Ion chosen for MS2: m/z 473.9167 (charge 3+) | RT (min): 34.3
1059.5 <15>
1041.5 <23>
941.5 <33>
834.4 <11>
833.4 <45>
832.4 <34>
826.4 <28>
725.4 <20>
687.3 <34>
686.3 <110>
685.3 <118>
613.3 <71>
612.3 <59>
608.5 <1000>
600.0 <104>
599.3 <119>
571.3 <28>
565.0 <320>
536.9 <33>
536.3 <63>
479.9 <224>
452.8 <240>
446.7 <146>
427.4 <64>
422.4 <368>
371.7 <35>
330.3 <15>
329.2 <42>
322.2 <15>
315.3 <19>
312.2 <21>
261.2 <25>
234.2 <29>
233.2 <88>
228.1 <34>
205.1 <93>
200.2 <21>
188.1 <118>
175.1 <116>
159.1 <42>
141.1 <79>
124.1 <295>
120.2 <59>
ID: GM[Oxidation]SGLDTLNALRR
Probability correct: 99%
Chemical formula: C57H102N20O20S
Error: -1.2 ppm
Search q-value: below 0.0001
Order taken from the database: G1-M2, G4-D6, L8-R12
Fragment matches: 175.1 y1 | 371.7 y6++ | 422.4 y7++ | 565.0 y10++ | 608.5 y11++ | 205.1 b2 | 427.4 y3-NH3 | 612.3 y5-NH3 | 826.4 y7-NH3 | 941.5 y8-NH3 | 599.3 y11-H2O++ | 188.1 b2-NH3 | 479.9 y8++ or b10-H2O++

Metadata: The enzyme used for digestion was trypsin. Measured on Orbitrap Fusion (HCD). Fragment masses are of low resolution, good to about 0.5 m/z.